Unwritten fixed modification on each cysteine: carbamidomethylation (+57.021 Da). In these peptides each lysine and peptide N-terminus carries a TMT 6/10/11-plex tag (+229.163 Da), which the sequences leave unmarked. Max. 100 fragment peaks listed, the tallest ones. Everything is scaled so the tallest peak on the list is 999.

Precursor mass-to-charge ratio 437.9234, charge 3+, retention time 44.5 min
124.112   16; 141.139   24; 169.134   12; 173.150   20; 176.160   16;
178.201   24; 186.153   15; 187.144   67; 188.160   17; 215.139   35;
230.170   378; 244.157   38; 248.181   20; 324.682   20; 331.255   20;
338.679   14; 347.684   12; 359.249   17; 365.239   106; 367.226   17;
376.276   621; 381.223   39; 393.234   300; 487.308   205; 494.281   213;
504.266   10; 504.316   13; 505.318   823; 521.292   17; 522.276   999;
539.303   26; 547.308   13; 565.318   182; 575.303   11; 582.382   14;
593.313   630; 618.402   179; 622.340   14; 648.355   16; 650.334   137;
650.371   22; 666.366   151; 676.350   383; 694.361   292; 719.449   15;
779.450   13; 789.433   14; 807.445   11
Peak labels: 187.144 [int TL-CO] | 215.139 [int TL] | 230.170 [cleaved tag] | 244.157 [y2-H2O²⁺] | 359.249 [y1-NH3] | 365.239 [a1] | 376.276 [y1] | 393.234 [b1] | 487.308 [y2-H2O] | 494.281 [a2] | 504.266 [b2-H2O] | 505.318 [y2] | 522.276 [b2] | 565.318 [a3] | 575.303 [b3-H2O] | 593.313 [b3] | 618.402 [y3] | 666.366 [a4] | 676.350 [b4-H2O] | 694.361 [b4] | 719.449 [y4] | 779.450 [a5] | 789.433 [b5-H2O] | 807.445 [b5]
ID: YEATLEK - confident, 99%
PTMs: only the fixed ones
Elemental formula: C54[13C]8H100N10[15N]2O18
Monoisotopic mass: 1310.7488 Da
Matched intensity: 91%
Cleavages seen: 6 of 6
Source protein: Albumin (Alb, P07724)
Residues: 377-383
Order not fixed by the main ion series: none

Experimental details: Organism(s): Mus musculus. Sample conditions: run type: fraction series; material: liver; genotype: Hlcs floxed; time: 24 h fasted; tmt mix: eGFP-injected control and iCre-injected Hlcs liver knockout; fraction: 13. Cleavage enzyme: trypsin. Spectra were recorded on Orbitrap Fusion Lumos using HCD fragmentation.